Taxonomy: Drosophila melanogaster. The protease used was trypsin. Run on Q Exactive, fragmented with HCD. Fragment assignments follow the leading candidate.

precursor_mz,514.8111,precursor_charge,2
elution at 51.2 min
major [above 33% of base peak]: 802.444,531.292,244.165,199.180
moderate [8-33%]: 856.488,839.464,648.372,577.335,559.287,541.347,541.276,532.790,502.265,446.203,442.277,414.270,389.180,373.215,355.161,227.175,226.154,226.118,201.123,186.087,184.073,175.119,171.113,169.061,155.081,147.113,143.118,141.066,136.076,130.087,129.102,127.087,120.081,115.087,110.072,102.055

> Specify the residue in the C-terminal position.
Residue: lysine (K).

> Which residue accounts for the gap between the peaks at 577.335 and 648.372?
For a gap of 71.037, the match is alanine (A), with residue mass 71.037.

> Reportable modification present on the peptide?
No modification to report.

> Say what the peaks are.
127.087 internal GP-CO | 129.102 y1-H2O | 130.087 y1-NH3 | 136.076 immonium Y | 143.118 internal LG-CO | 147.113 y1 | 155.081 internal GP | 171.113 internal LG | 199.180 a2 | 226.118 internal GPA | 226.154 y2-H2O | 227.175 b2 | 244.165 y2 | 373.215 y7^2+ | 389.180 internal GPAY | 414.270 y4 | 502.265 internal PAYGI | 577.335 y5 | 648.372 y6 | 802.444 y8

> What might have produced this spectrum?
LLGPAYGIPK
Estimated probability: 99%
Runners-up: nothing close

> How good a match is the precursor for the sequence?
A theoretical m/z of 514.8106 puts the error at +1.0 ppm.